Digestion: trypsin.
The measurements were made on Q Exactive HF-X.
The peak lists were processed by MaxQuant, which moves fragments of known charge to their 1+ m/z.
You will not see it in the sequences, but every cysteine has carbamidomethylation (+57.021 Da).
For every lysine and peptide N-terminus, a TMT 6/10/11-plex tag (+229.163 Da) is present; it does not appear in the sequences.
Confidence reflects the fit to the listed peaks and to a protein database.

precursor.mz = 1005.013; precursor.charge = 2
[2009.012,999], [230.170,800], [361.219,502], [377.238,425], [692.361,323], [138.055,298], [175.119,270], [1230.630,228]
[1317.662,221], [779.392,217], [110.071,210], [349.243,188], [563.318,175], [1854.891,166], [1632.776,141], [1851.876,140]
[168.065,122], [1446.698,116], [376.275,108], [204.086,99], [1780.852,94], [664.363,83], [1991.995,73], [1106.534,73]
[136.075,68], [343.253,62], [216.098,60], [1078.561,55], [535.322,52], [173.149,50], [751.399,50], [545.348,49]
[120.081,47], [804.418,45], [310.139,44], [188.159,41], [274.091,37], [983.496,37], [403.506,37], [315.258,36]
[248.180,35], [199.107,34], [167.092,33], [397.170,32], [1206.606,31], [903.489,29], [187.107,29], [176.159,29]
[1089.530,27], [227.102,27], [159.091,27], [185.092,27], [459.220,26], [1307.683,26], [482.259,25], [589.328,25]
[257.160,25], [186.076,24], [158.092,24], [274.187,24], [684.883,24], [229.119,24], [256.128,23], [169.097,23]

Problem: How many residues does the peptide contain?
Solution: 15 residues.

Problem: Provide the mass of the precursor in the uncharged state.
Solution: The m/z less the proton mass (1.00728), all multiplied by 2, is 2008.011 Da.

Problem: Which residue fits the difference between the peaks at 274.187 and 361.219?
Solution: It works out to 87.032, which fits serine (S) (residue mass 87.032).

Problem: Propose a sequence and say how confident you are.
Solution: FWESPETVSQLDSVR
Match confidence: high

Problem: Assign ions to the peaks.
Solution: 120.081 immonium F; 158.092 y1-17; 159.091 immonium W; 169.097 int. VS-18; 175.119 y1; 185.092 int. SP; 187.107 int. VS; 199.107 int. PE-28; 216.098 int. SQ; 227.102 int. PE; 229.119 int. LD; 230.170 cleaved tag; 257.160 y2-17; 274.187 y2; 349.243 a1; 361.219 y3; 377.238 b1; 459.220 y4-17; 535.322 a2; 563.318 b2; 589.328 y5; 664.363 a3; 692.361 b3; 751.399 a4; 779.392 b4; 804.418 y7; 903.489 y8; 1106.534 b7; 1230.630 y11; 1317.662 y12; 1446.698 y13; 1632.776 y14; 2009.012 precursor